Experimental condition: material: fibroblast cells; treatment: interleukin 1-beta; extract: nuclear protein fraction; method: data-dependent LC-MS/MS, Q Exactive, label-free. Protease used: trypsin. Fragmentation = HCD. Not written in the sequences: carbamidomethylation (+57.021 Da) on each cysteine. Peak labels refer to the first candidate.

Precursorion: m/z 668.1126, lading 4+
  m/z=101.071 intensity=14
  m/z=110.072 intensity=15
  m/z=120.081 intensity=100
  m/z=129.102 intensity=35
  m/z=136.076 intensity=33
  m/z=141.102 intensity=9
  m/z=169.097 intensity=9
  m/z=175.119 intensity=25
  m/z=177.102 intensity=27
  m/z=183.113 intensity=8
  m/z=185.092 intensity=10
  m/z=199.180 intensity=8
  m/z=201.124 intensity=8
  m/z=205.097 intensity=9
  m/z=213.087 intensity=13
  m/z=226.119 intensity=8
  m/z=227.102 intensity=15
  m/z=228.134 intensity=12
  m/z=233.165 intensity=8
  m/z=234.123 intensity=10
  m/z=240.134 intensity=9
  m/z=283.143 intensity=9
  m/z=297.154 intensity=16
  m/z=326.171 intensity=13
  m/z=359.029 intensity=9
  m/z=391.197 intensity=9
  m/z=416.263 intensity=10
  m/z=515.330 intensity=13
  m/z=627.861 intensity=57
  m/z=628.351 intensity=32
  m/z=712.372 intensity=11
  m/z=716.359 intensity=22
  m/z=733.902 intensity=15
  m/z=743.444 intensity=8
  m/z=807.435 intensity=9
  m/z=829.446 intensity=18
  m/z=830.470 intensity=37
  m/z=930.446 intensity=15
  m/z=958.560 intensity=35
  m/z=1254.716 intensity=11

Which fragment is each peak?
175.119: y1, 416.263: y3, 515.330: y4, 743.444: y6, 830.470: y7, 958.560: y8, 1254.716: y11, 627.861: y11++, 733.902: y13++, 807.435: y14++, 391.197: b3, 716.359: b6, 829.446: b7, 226.119: b2-H2O, 227.102: b2-NH3, 141.102: PA-CO internal, 169.097: PA internal, 185.092: PD-CO internal, 213.087: PD internal, 228.134: IN internal, 297.154: PAQ internal, 326.171: PEV internal, 101.071: Q immonium, 120.081: F immonium

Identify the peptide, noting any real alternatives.
#1 DKFPEVIINFPDPAQKSDIVQLR (high, 98%)

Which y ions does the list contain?
y1, y3, y4, y6, y7, y8, y11, y13 and y14.